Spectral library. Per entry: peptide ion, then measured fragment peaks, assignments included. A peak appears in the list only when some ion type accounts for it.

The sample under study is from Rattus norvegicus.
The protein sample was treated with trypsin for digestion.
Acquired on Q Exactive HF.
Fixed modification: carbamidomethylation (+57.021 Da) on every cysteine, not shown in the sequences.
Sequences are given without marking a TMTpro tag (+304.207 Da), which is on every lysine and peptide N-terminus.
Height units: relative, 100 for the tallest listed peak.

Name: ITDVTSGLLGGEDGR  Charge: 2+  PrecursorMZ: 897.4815
BEGIN PEAKS
[175.1189,3] [y1]
[232.1404,17] [y2]
[305.2145,9] [cleaved tag]
[347.1676,2] [y3]
[390.3038,7] [a1]
[418.2986,12] [b1]
[519.3467,4] [b2]
[590.2529,3] [y6]
[634.3733,10] [b3]
[733.4418,4] [b4]
[834.4911,2] [b5]
[873.4418,3] [y9]
[960.4716,4] [y10]
[978.5446,4] [b7]
[1061.5222,6] [y11]
[1091.6301,5] [b8]
[1160.5911,19] [y12]
[1204.7119,2] [b9]
[1275.6179,4] [y13]
[1376.6654,15] [y14]
[1793.9559,100] [precursor]
END PEAKS
Match confidence: 99%